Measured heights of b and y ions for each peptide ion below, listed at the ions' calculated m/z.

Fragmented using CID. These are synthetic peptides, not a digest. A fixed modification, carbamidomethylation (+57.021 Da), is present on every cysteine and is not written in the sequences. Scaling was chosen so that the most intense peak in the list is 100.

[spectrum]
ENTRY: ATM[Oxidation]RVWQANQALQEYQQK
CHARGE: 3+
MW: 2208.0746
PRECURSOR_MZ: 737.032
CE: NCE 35
    Peak m/z    intensity   assignment
--------------------------------------
    1386.695            2          b12
    1320.654            2          y11
    1273.611            2          b11
    1249.617            3          y10
    1202.573            7          b10
    1135.574            9           y9
    1074.515           10           b9
    1031.992           56       b17^2+
    1019.002            2       y16^2+
    1007.516           35           y8
     967.963           52       b16^2+
     960.472           17           b8
     945.484            2       y15^2+
     936.479           53           y7
     903.933           73       b15^2+
     889.435           15           b7
     867.434            4       y14^2+
     823.394          100           y6
     822.402           64       b14^2+
     817.900           12       y13^2+
     761.376           15           b6
     757.880           41       b13^2+
     724.860           21       y12^2+
     695.336           58           y5
     693.851           82       b12^2+
     660.831           14       y11^2+
     637.309           87       b11^2+
     625.312            6       y10^2+
     601.790           64       b10^2+
     575.297           11           b5
     568.291           10        y9^2+
     566.293           58           y4
     537.761           16        b9^2+
     504.261            3        y8^2+
     480.740            4        b8^2+
     476.229            2           b4
     468.743            5        y7^2+
     445.221            4        b7^2+
     412.201           10        y6^2+
     403.230           23           y3
     381.192            2        b6^2+
     348.172            1        y5^2+
     275.171            9           y2
     238.618            3        b4^2+

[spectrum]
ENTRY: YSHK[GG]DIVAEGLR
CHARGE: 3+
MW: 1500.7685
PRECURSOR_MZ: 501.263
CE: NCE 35
    Peak m/z    intensity   assignment
--------------------------------------
     957.479            3           b7
     858.410           10           b6
     757.457            2           y7
     745.326            4           b5
     669.860            4       y11^2+
     664.336            1       b11^2+
     644.373           28           y6
     630.299            2           b4
     626.344            5       y10^2+
     607.794            2       b10^2+
     579.283           20        b9^2+
     557.814            3        y9^2+
     545.304          100           y5
     514.762           18        b8^2+
     479.243           78        b7^2+
     474.267           37           y4
     436.745            1        y8^2+
     429.709           29        b6^2+
     388.162            3           b3
     379.232            2        y7^2+
     373.167            6        b5^2+
     345.224           25           y3
     322.690            7        y6^2+
     315.653            1        b4^2+
     288.203            2           y2
     273.156            5        y5^2+
     251.103            2           b2
     175.119            2           y1

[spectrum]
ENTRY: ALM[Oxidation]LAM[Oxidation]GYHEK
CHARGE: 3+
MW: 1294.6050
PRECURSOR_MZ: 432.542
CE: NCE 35
    Peak m/z    intensity   assignment
--------------------------------------
     851.372            1           y7
     780.334            1           y6
     633.299            2           y5
     612.791            3       y10^2+
     556.249          100        y9^2+
     516.285            2           b5
     510.736            1        b9^2+
     482.731           30        y8^2+
     426.189            7        y7^2+
     413.214            4           y3
     390.671            3        y6^2+
     332.164            5           b3
     317.153            1        y5^2+
     276.155            1           y2
     185.128           10           b2

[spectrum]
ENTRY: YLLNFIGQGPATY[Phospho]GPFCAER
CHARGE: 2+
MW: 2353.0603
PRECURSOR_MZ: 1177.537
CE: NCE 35
    Peak m/z    intensity   assignment
--------------------------------------
    1979.876            2          b17
    1964.836            2          y17
    1850.793            5          y16
    1819.845            3          b16
    1703.725           19          y15
    1590.641          100          y14
    1575.724            8          b14
    1518.703           16          b13
    1405.561           89          y12
    1348.539           47          y11
    1275.673            5          b12
    1251.486            8          y10
    1180.449            2           y9
    1103.588            4          b10
    1096.006            5       y19^2+
    1079.402           22           y8
    1039.464           24       y18^2+
    1006.536           13           b9
     982.922           19       y17^2+
     949.514           15           b8
     925.900           12       y16^2+
     852.366            4       y15^2+
     836.372           48           y7
     795.824            5       y14^2+
     779.350           15           y6
     767.313            3       y13^2+
     764.434           12           b6
     682.298            2           y5
     674.773            2       y11^2+
     651.350           14           b5
     626.247            2       y10^2+
     535.229            6           y4
     504.282            3           b4
     375.199            3           y3

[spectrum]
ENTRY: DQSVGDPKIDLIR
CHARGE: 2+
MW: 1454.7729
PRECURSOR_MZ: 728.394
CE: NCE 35
    Peak m/z    intensity   assignment
--------------------------------------
    1281.668            2          b12
    1212.695            5          y11
    1125.663            3          y10
    1055.500            7          b10
    1026.594           20           y9
     969.573            3           y8
     940.473            2           b9
     854.546          100           y7
     670.880           21       y12^2+
     629.398            3           y5
     606.851           13       y11^2+
     602.242           15           b6
     584.796            3       b11^2+
     563.335            4       y10^2+
     516.314            4           y4
     487.215            2           b5
     430.193            2           b4
     427.777            6        y7^2+
     401.287            8           y3
     331.125            3           b3
     244.093            5           b2

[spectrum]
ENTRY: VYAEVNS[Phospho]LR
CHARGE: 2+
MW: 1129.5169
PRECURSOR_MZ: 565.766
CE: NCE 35
    Peak m/z    intensity   assignment
--------------------------------------
    1031.456            2           y8
     956.412            3           b8
     868.392           71           y7
     797.355           15           y6
     676.330            3           b6
     668.313           20           y5
     516.232          100        y8^2+
     463.219           15           b4
     455.201            7           y3
     434.700           10        y7^2+
     399.181            2        y6^2+
     334.176           10           b3
     288.203            7           y2
     263.139           28           b2
     175.119            4           y1

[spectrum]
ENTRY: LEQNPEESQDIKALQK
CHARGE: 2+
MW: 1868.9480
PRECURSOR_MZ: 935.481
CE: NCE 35
    Peak m/z    intensity   assignment
--------------------------------------
    1723.850            3          b15
    1627.829            1          y14
    1595.791           23          b14
    1499.770           10          y13
    1482.707           14          b13
    1411.670            7          b12
    1385.727          100          y12
    1288.674            6          y11
    1283.575           19          b11
    1170.491           39          b10
    1159.632           29          y10
    1055.464            9           b9
    1030.589           52           y9
     943.557            4           y8
     927.405           14           b8
     878.939           16       y15^2+
     862.429           18       b15^2+
     840.373           16           b7
     815.499           26           y7
     814.418           46       y14^2+
     798.399           10       b14^2+
     750.389           40       y13^2+
     741.857            9       b13^2+
     711.331            8           b6
     700.472           62           y6
     693.367           29       y12^2+
     644.841            3       y11^2+
     587.388           23           y5
     582.288            2           b5
     580.320            3       y10^2+
     515.798            1        y9^2+
     485.235           11           b4
     459.293           27           y4
     388.255            9           y3
     371.193            5           b3
     275.171            2           y2